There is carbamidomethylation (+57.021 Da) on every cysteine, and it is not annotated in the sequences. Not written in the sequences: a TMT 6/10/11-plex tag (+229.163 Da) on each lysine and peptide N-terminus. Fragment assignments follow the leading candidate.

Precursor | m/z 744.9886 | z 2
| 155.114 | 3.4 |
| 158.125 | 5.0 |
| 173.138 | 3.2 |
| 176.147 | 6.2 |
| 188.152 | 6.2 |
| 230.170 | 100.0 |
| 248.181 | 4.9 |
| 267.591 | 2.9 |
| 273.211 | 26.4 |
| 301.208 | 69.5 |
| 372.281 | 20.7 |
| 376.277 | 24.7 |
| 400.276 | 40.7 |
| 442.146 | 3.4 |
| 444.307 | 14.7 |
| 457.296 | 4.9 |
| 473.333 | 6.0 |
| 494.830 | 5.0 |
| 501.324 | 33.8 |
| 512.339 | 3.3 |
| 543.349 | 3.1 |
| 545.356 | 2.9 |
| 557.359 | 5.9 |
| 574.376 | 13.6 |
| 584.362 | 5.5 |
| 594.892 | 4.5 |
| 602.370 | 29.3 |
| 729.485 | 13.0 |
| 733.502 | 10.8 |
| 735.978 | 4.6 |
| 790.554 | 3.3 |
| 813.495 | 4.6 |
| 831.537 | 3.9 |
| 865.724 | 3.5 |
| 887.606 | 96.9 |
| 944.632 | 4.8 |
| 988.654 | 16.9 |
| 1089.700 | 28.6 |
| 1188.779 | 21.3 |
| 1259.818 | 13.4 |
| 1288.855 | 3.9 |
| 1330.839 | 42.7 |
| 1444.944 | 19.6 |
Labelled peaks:
230.170  tag ion
887.606  y4
301.208  b1
400.276  b2
501.324  b3
602.370  b4
1089.700  y6
273.211  a1
376.277  y1
1188.779  y7
372.281  a2
988.654  y5
444.307  y4^2
574.376  a4
473.333  a3
557.359  b7^2
584.362  b4-18
494.830  y5^2
735.978  precursor-18^2
594.892  y7^2
512.339  int(PGK)
790.554  y3
545.356  y6^2
Sequence: AVTTPGKK (prob. 99%)
Formula: C59[13C]12H124N13[15N]3O17; Species: Homo sapiens

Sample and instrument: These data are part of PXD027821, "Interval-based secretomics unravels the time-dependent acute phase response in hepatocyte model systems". organism=Homo sapiens. Conditions of this sample: material: secretome (cell culture supernatant). The enzyme used for digestion was trypsin. Instrument of acquisition: Q Exactive.